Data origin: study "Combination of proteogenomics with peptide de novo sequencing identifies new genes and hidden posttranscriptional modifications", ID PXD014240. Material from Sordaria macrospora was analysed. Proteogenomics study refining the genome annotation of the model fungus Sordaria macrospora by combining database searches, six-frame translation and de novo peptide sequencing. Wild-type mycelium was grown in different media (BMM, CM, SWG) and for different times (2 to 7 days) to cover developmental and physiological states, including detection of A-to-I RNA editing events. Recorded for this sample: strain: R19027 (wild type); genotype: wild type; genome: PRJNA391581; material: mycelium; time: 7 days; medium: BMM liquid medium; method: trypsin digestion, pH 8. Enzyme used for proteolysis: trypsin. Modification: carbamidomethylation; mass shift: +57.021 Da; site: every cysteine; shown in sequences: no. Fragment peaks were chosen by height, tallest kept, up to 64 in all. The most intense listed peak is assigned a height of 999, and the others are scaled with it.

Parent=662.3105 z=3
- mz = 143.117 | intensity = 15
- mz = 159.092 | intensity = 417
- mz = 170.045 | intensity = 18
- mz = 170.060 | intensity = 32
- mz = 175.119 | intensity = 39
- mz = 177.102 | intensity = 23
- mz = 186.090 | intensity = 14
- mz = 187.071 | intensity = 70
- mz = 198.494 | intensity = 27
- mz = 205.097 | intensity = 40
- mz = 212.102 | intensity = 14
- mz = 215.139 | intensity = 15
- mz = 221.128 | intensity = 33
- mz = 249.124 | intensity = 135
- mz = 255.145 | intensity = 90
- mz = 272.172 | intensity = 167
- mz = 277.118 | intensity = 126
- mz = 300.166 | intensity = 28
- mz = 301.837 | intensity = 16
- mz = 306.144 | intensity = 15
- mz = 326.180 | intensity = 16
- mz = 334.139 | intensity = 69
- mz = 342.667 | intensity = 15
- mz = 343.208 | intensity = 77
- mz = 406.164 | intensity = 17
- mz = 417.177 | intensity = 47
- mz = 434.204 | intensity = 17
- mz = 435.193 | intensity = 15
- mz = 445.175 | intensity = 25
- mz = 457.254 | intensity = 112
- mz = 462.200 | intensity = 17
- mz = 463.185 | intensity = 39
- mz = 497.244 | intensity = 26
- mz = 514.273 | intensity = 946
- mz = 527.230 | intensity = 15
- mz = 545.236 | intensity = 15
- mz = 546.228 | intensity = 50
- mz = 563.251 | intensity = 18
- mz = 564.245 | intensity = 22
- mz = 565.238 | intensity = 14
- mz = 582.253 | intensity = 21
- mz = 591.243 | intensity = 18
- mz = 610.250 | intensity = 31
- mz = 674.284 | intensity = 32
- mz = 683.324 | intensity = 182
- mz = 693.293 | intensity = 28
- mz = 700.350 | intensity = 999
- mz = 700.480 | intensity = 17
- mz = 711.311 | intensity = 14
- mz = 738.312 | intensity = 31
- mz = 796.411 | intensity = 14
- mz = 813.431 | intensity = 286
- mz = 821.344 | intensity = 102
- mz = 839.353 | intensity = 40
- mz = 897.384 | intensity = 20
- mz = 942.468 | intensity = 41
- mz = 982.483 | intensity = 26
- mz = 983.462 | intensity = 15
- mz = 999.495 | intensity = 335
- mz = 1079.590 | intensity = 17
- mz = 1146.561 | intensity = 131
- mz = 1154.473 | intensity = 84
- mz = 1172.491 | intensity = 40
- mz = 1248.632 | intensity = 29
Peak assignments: 175.12 is y1 | 272.17 is y2 | 343.21 is y3 | 457.25 is y4 | 514.27 is y5 | 700.35 is y6 | 813.43 is y7 | 942.47 is y8 | 999.50 is y9 | 1146.56 is y10 | 277.12 is b2 | 406.16 is b3 | 463.19 is b4 | 610.25 is b5 | 738.31 is b6 | 839.35 is b7 | 1172.49 is b10 | 255.15 is y2-NH3 | 326.18 is y3-NH3 | 497.24 is y5-NH3 | 683.32 is y6-NH3 | 796.41 is y7-NH3 | 982.48 is y9-NH3 | 445.18 is b4-H2O | 821.34 is b7-H2O | 1154.47 is b10-H2O | 249.12 is a2 | 582.25 is a5 | 177.10 is int(GF-CO) | 187.07 is int(EG) | 205.10 is int(GF) | 306.14 is int(TFG) | 334.14 is int(EGF) | 434.20 is int(GFQT) | 462.20 is int(EGFQ) | 159.09 is immonium W
Sequence: FEEGFQTFGELWGNAPR
Conf.: very high
Mods: none | Error: -0.9 ppm | Share of listed intensity explained: 89% | From protein: Fungal N-terminal domain-containing protein (SMACR_06076, A0A8S8ZQR6) | Taxon: Sordaria macrospora | Measured neutral mass: 1983.910 Da | Residues the ladder does not order: F1-E2